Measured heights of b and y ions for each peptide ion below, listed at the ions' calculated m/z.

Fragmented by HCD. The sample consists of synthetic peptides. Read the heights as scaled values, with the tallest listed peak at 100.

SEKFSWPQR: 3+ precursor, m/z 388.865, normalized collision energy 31
* 175.12  25 (y1)
* 200.62  21 (y3++)
* 217.08  6 (b2)
* 303.18  17 (y2)
* 345.18  2 (b3)
* 400.23  100 (y3)
* 474.76  1 (y7++)
* 492.25  4 (b4)
* 579.28  8 (b5)
* 586.31  3 (y4)
* 673.34  3 (y5)
* 820.41  3 (y6)

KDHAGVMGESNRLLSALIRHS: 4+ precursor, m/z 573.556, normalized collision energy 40
* 106.05  18 (y1)
* 226.62  4 (b4++)
* 243.11  19 (y2)
* 244.13  11 (b2)
* 255.13  7 (b5++)
* 256.65  3 (y4++)
* 304.66  8 (b6++)
* 313.19  8 (y5++)
* 348.71  4 (y6++)
* 370.18  4 (b7++)
* 381.19  13 (b3)
* 392.23  4 (y7++)
* 399.21  12 (y3)
* 452.23  8 (b4)
* 463.21  5 (b9++)
* 509.25  19 (b5)
* 512.29  40 (y4)
* 608.32  42 (b6)
* 625.38  24 (y5)
* 640.38  5 (y11++)
* 641.80  10 (b12++)
* 683.90  30 (y12++)
* 696.42  20 (y6)
* 698.34  6 (b13++)
* 748.42  18 (y13++)
* 754.89  6 (b14++)
* 776.93  100 (y14++)
* 783.45  28 (y7)
* 842.45  43 (y15++)
* 896.53  5 (y8)
* 920.50  10 (y17++)
* 956.02  7 (y18++)

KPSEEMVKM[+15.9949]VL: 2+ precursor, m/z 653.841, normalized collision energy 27
* 226.15  11 (b2)
* 231.17  6 (y2)
* 378.21  13 (y3)
* 442.23  3 (b4)
* 465.24  2 (b8++)
* 497.75  5 (y8++)
* 506.30  11 (y4)
* 538.76  22 (b9++)
* 571.27  6 (b5)
* 588.29  100 (b10++)
* 589.79  11 (y10++)
* 605.37  3 (y5)
* 702.31  6 (b6)
* 736.41  3 (y6)
* 801.38  34 (b7)
* 865.45  2 (y7)
* 929.48  54 (b8)
* 994.49  3 (y8)
* 1076.51  5 (b9)
* 1081.53  6 (y9)
* 1178.58  14 (y10)

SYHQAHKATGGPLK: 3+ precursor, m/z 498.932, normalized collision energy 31
* 147.11  36 (y1)
* 251.10  12 (b2)
* 386.24  33 (y8++)
* 388.16  23 (b3)
* 426.71  33 (b7++)
* 454.77  8 (y9++)
* 462.23  8 (b8++)
* 516.22  9 (b4)
* 554.32  8 (y11++)
* 569.77  29 (b11++)
* 572.34  34 (y6)
* 587.26  8 (b5)
* 622.85  100 (y12++)
* 643.38  48 (y7)
* 674.84  24 (b13++)
* 771.47  8 (y8)

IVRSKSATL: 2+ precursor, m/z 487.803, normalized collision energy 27
* 132.10  10 (y1)
* 213.16  8 (b2)
* 233.15  63 (y2)
* 292.70  1 (b5++)
* 304.19  2 (y3)
* 336.21  2 (b6++)
* 369.26  8 (b3)
* 371.73  22 (b7++)
* 381.73  2 (y7++)
* 422.26  93 (b8++)
* 431.26  100 (y8++)
* 456.29  7 (b4)
* 519.31  1 (y5)
* 584.39  28 (b5)
* 606.35  6 (y6)
* 671.42  17 (b6)
* 742.46  66 (b7)
* 762.45  13 (y7)
* 843.50  8 (b8)
* 861.52  14 (y8)

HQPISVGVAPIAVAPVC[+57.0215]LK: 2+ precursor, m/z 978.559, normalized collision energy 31
* 147.11  4 (y1)
* 260.20  3 (y2)
* 266.12  100 (b2)
* 363.18  1 (b3)
* 420.23  13 (y3)
* 476.26  6 (b4)
* 493.77  2 (b10++)
* 519.30  2 (y4)
* 550.32  3 (b11++)
* 563.29  2 (b5)
* 585.84  4 (b12++)
* 616.35  46 (y5)
* 635.37  2 (b13++)
* 662.36  3 (b6)
* 687.39  21 (y6)
* 719.38  3 (b7)
* 786.45  6 (y7)
* 818.45  5 (b8)
* 846.00  2 (y17++)
* 857.49  8 (y8)
* 889.49  12 (b9)
* 1067.63  25 (y10)
* 1099.63  3 (b11)
* 1138.67  15 (y11)
* 1170.66  4 (b12)
* 1237.73  1 (y12)
* 1269.73  5 (b13)
* 1294.76  12 (y13)
* 1340.77  7 (b14)
* 1393.82  4 (y14)
* 1480.86  7 (y15)
* 1593.94  2 (y16)
* 1690.99  29 (y17)

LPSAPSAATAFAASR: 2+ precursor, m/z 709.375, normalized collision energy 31
* 175.12  2 (y1)
* 211.14  14 (b2)
* 262.15  3 (y2)
* 298.18  17 (b3)
* 333.19  4 (y3)
* 369.21  23 (b4)
* 404.23  4 (y4)
* 466.27  1 (b5)
* 525.27  31 (y11++)
* 551.29  6 (y5)
* 560.79  9 (y12++)
* 622.33  7 (y6)
* 624.34  1 (b7)
* 652.83  33 (y14++)
* 723.38  14 (y7)
* 794.42  15 (y8)
* 865.45  9 (y9)
* 952.48  14 (y10)
* 1049.54  100 (y11)
* 1120.57  9 (y12)
* 1207.61  24 (y13)
* 1304.66  3 (y14)

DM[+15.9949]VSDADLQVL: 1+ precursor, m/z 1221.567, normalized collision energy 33
* 263.07  100 (b2)
* 362.14  62 (b3)
* 449.17  24 (b4)
* 564.20  18 (b5)
* 635.23  23 (b6)
* 750.26  34 (b7)
* 863.35  18 (b8)
* 991.40  8 (b9)
* 1090.47  4 (b10)

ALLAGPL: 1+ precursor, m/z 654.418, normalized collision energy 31
* 185.13  26 (b2)
* 229.15  100 (y2)
* 286.18  56 (y3)
* 298.21  59 (b3)
* 357.21  25 (y4)
* 369.25  12 (b4)
* 426.27  19 (b5)

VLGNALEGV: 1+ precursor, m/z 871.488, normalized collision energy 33
* 118.09  7 (y1)
* 175.11  6 (y2)
* 213.16  53 (b2)
* 270.18  16 (b3)
* 304.15  11 (y3)
* 384.22  26 (b4)
* 417.23  10 (y4)
* 455.26  100 (b5)
* 488.27  3 (y5)
* 568.35  16 (b6)
* 659.34  2 (y7)
* 697.39  6 (b7)
* 754.41  3 (b8)
* 772.42  2 (y8)